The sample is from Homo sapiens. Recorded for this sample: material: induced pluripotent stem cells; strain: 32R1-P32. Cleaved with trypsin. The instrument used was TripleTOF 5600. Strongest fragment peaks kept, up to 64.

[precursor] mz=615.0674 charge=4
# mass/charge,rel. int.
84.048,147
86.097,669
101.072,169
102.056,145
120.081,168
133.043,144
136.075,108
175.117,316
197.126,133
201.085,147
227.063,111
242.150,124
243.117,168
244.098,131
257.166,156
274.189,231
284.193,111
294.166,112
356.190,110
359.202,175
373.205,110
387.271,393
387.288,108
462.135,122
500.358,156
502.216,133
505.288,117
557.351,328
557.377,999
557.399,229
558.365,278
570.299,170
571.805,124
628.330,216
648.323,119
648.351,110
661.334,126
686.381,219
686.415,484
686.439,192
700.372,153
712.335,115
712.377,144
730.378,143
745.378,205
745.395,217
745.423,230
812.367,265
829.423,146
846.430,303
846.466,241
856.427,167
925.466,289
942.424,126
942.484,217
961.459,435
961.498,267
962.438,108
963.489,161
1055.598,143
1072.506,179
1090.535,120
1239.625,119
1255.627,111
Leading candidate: QNLSKEELIAELQDC[+57.0215]EGLIVR
Estimated probability: 0.99
Other contenders: nothing close
Mods: carbamidomethylation on C15
Chemical formula: C104H177N29O37S
Monoisotopic mass: 2456.2581 Da
Precursor error: -7.2 ppm
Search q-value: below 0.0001
Residues the ladder does not order: Q1-L3, S4-E6, E7-L8, I9-E11, L12-Q13
Fragment ions: 175.12 is y1 +R, 274.19 is y2 +V, 387.27 is y3 +I, 500.36 is y4 +L, 557.38 is y5 +G, 686.42 is y6 +E, 846.47 is y7 +C[+57.0215], 961.46 is y8 +D, 356.19 is b3 +QNL, 700.37 is b6 +SKE, 942.48 is b8 +EL, 628.33 is b11(2+) +IAE, 257.17 is y2-NH3, 829.42 is y7-NH3, 1072.51 is y9-NH3, 812.37 is b7-NH3, 925.47 is b8-NH3, 942.42 is b16-NH3(2+), 101.07 is a1, 201.09 is AE internal, 242.15 is LQ internal, 86.10 is immonium L/I, 102.06 is immonium E, 133.04 is immonium C(cam)